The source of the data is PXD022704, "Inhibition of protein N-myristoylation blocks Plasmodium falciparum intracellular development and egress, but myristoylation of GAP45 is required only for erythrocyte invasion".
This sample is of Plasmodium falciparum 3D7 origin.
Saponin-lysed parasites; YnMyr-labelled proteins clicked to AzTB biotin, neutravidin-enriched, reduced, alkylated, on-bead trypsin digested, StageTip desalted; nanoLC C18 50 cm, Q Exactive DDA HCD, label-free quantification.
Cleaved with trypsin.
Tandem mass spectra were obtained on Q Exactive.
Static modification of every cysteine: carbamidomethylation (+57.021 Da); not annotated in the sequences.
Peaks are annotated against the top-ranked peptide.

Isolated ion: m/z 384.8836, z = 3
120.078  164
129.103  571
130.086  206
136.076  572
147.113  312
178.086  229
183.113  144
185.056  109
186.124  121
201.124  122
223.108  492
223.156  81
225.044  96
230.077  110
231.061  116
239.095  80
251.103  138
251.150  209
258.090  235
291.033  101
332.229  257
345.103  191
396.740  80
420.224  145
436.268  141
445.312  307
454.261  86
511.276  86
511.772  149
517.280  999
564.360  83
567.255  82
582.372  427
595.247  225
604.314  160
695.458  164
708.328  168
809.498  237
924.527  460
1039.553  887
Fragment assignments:
129.10 → y1-H2O
130.09 → y1-NH3
147.11 → y1
186.12 → GK internal
201.12 → a2
223.16 → LH-CO internal
230.08 → DN internal
231.06 → N[Deamidated]D internal
251.15 → LH internal
332.23 → y3
345.10 → N[Deamidated]DN internal
396.74 → y7-NH3 2+
436.27 → HLGK internal
445.31 → y4
511.28 → y9-H2O 2+
511.77 → y9-NH3 2+
582.37 → y5
695.46 → y6
708.33 → b6
809.50 → y7
924.53 → y8
1039.55 → y9
Suggested sequence: LN[Deamidated]DNLHLGKK
P(correct): 98%
Modified residues: deamidation on N2
Elemental formula: C50H85N15O16
Precursor error: -0.8 ppm
Matched intensity: 57%
Backbone bonds with an ion: 8 of 9
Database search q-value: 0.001
Organism: Plasmodium falciparum
Neutral mass: 1151.629 Da
Residues the ladder does not order: G8-K9